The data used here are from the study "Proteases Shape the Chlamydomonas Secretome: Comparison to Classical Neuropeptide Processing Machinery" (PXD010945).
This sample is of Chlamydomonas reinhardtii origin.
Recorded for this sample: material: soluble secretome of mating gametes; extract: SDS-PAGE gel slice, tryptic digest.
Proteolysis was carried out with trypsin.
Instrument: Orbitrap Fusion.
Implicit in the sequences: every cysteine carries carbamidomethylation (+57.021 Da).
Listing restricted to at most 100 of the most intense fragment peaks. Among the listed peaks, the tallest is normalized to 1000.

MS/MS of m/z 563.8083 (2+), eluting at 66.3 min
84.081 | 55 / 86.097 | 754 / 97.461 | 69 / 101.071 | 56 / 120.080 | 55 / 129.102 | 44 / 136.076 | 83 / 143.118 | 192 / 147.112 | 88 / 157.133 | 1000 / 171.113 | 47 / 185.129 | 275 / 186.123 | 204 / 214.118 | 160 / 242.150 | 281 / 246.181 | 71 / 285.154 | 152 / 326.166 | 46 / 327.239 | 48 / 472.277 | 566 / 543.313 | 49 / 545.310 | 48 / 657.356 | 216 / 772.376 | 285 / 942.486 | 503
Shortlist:
1) ALGLDNAPEVK	99%
Molecular formula: C49H83N13O17 | Calculated monoisotopic mass: 1125.6030 Da | Precursor mass error: -0.8 ppm | Matched intensity: 83% | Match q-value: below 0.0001 | Neutral mass: 1125.602 Da | Order not shown by the fragments: A1-L2, P8-E9
Fragment annotation:
mz,ion
147.11,y1
246.18,y2
472.28,y4
543.31,y5
657.36,y6
772.38,y7
942.49,y9
185.13,b2
242.15,b3
129.10,y1-H2O
157.13,a2
143.12,internal-LG-CO
171.11,internal-LG
84.08,imm. K-NH3
86.10,imm. L/I